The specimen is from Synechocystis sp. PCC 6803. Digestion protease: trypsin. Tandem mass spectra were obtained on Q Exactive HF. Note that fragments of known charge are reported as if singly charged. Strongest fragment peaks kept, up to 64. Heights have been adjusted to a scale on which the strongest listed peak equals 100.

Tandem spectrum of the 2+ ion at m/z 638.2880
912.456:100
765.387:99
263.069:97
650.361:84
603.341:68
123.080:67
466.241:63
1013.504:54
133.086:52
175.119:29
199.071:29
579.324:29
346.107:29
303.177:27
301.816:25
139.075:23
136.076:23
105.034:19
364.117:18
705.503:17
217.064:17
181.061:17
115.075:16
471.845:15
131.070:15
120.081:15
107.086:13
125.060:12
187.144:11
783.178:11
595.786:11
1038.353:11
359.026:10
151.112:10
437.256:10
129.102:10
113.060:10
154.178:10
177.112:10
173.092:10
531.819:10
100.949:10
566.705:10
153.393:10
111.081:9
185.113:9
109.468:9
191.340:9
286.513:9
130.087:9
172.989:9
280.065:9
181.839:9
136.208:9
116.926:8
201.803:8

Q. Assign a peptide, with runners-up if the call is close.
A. M[Oxidation]DTFDAIYQR 0.99

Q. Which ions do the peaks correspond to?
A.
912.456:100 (y7)
765.387:99 (y6)
263.069:97 (b2)
650.361:84 (y5)
603.341:68 (n/a)
123.080:67 (n/a)
466.241:63 (y3)
1013.504:54 (y8)
133.086:52 (n/a)
175.119:29 (y1)
199.071:29 (b2-CH4SO)
579.324:29 (y4)
346.107:29 (b3-H2O)
303.177:27 (y2)
301.816:25 (n/a)
139.075:23 (n/a)
136.076:23 (Imm-Y)
105.034:19 (n/a)
364.117:18 (b3)
705.503:17 (n/a)
217.064:17 (n/a)
181.061:17 (n/a)
115.075:16 (n/a)
471.845:15 (n/a)
131.070:15 (n/a)
120.081:15 (Imm-F)
107.086:13 (n/a)
125.060:12 (n/a)
187.144:11 (n/a)
783.178:11 (n/a)
595.786:11 (n/a)
1038.353:11 (n/a)
359.026:10 (n/a)
151.112:10 (n/a)
437.256:10 (n/a)
129.102:10 (n/a)
113.060:10 (n/a)
154.178:10 (n/a)
177.112:10 (n/a)
173.092:10 (n/a)
531.819:10 (n/a)
100.949:10 (n/a)
566.705:10 (n/a)
153.393:10 (n/a)
111.081:9 (n/a)
185.113:9 (n/a)
109.468:9 (n/a)
191.340:9 (n/a)
286.513:9 (n/a)
130.087:9 (n/a)
172.989:9 (n/a)
280.065:9 (n/a)
181.839:9 (n/a)
136.208:9 (n/a)
116.926:8 (n/a)
201.803:8 (n/a)